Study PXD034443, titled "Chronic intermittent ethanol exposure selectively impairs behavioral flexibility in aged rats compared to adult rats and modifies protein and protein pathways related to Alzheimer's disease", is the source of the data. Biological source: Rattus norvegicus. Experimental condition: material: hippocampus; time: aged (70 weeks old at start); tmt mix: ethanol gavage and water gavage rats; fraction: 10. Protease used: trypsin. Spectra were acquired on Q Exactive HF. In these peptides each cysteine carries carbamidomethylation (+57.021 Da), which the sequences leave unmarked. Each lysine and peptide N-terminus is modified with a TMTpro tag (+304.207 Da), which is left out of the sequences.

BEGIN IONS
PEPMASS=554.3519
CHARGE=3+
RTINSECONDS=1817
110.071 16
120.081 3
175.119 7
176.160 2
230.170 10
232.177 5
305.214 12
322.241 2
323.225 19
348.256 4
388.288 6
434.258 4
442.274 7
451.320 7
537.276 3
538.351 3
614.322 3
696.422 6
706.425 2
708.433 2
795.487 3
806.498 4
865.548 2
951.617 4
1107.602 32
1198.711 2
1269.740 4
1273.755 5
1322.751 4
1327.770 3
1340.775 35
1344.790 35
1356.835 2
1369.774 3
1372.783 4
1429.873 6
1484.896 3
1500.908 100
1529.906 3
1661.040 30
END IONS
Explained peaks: y1 451.320; y2 538.351; y4 696.422; y5 795.487; b1 434.258; precursor 1661.040; whole tag 305.214
Potential peptides:
1. EKVGTSK (0.90)
Molecular formula: C55[13C]21H132N12[15N]6O21
Error: -0.1 ppm
Intensity explained: 16%
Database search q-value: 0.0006
Protein match: GMP synthase [glutamine-hydrolyzing] (Gmps, Q4V7C6)
Residues: 232-238
Taxon: Rattus norvegicus
Neutral mass: 1660.034 Da
Residues whose order the peaks leave open: G4-T5